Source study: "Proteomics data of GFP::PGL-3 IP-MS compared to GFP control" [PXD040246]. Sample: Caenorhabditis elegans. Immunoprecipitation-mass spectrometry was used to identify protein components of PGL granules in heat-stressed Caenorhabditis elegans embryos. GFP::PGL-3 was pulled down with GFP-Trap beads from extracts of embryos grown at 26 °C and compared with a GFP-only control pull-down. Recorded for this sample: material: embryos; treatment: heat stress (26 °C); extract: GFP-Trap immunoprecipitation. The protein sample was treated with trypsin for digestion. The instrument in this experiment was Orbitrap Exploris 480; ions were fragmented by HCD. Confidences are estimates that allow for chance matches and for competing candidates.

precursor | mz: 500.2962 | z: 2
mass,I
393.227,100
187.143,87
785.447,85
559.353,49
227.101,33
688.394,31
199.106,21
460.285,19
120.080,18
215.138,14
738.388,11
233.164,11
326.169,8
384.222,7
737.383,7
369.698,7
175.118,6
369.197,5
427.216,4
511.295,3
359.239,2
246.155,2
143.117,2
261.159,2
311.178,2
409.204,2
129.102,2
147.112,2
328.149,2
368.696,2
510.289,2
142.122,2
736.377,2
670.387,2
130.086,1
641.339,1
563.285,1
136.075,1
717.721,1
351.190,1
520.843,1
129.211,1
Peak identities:
175.118 → y1
246.155 → y2
359.239 → y3
460.285 → y4
559.353 → y5
688.394 → y6
785.447 → y7
393.227 → y7(2+)
215.138 → b2
670.387 → y6-H2O
384.222 → y7-H2O(2+)
187.143 → a2
199.106 → PE-CO internal
227.101 → PE internal
326.169 → PEV internal
427.216 → PEVT internal
Proposed peptide: TIPEVTIAR - secure
Mods: none; Formula: C44H78N12O14; Monoisotopic mass: 998.5760 Da; Precursor mass error: +1.8 ppm; Intensity explained: 84%; Bonds covered: 7 of 8; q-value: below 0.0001; Protein: F-box associated domain-containing protein (CELE_T05F1.2, Q9XUR4); Residues: 274-282; Taxon: Caenorhabditis elegans; Residues the ladder does not order: T1-I2